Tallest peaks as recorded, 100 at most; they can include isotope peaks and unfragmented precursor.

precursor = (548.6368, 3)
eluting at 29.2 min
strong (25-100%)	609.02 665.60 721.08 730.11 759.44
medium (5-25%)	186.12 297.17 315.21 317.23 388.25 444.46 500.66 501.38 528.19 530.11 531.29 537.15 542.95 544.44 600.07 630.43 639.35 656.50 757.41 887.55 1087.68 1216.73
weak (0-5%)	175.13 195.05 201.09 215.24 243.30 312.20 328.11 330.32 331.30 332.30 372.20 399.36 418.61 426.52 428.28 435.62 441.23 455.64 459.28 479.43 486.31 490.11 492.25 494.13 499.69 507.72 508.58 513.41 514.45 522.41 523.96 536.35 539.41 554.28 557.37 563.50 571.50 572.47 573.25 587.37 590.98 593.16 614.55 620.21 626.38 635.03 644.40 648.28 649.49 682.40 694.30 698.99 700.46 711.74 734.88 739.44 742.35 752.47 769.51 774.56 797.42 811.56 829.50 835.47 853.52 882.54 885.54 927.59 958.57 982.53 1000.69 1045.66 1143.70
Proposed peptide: GKEIESLKEELAAAR (99%)
Mods: none
Molecular formula: C70H122N20O25
Calculated monoisotopic mass: 1642.8890 Da
Error: -0.3 ppm
Bonds covered: 13 of 14
Residues whose order the peaks leave open: none
Peaks accounted for: 175.13 (y1); 317.23 (y3); 388.25 (y4); 501.38 (y5); 630.43 (y6); 759.44 (y7); 887.55 (y8); 444.46 (y8^2+); 1000.69 (y9); 1087.68 (y10); 544.44 (y10^2+); 1216.73 (y11); 609.02 (y11^2+); 665.60 (y12^2+); 730.11 (y13^2+); 530.11 (y14^3+); 186.12 (b2); 315.21 (b3); 428.28 (b4); 557.37 (b5); 644.40 (b6); 757.41 (b7); 885.54 (b8); 1143.70 (b10); 572.47 (b10^2+); 600.07 (y11-H2O^2+); 721.08 (y13-H2O^2+); 297.17 (b3-H2O); 626.38 (b6-H2O); 739.44 (b7-H2O); 542.95 (prec-H2O^3+)

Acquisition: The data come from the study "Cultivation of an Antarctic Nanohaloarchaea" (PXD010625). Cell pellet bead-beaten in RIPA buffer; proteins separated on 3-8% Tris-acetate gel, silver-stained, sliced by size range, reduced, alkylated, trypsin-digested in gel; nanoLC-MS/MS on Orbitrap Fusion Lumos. Sample conditions: run type: fraction series; organism: Candidatus Nanohaloarchaeum antarcticus with Halorubrum lacusprofundi (enrichment co-culture); material: cells (whole cell protein extract); extract: SDS-PAGE gel slice, in-gel trypsin digest; fraction: gel slice 175-315 kDa. The protein sample was treated with trypsin for digestion. MS used: Orbitrap Fusion Lumos. Fragments were measured at unit resolution, so match them within 0.5 m/z.